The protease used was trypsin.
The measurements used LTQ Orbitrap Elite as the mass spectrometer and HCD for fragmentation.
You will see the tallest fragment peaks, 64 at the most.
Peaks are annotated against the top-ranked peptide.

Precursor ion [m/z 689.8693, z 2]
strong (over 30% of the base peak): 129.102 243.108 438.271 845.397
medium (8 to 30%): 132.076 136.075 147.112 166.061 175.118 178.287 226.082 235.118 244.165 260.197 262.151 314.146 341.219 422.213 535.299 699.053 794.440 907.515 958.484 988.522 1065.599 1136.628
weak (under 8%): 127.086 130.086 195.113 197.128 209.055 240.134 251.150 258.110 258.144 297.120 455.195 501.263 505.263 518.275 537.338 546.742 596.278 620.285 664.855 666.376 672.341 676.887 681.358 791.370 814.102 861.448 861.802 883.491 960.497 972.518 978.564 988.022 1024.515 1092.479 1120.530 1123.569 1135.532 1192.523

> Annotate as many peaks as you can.
y1-H2O 129.10
y1-NH3 130.09
y1 147.11
int PP 195.11
int VP 197.13
b2-NH3 226.08
b2 243.11
y2 244.17
int QE 258.11
b3-NH3 297.12
b3 314.15
y3 341.22
y4 438.27
y5 537.34
y6 666.38
precursor-NH3++ 681.36
y7 794.44
y8 907.52
y9 978.56
y10 1065.60
y11 1136.63

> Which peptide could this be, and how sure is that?
- NQASAIQEVPPPK (99%)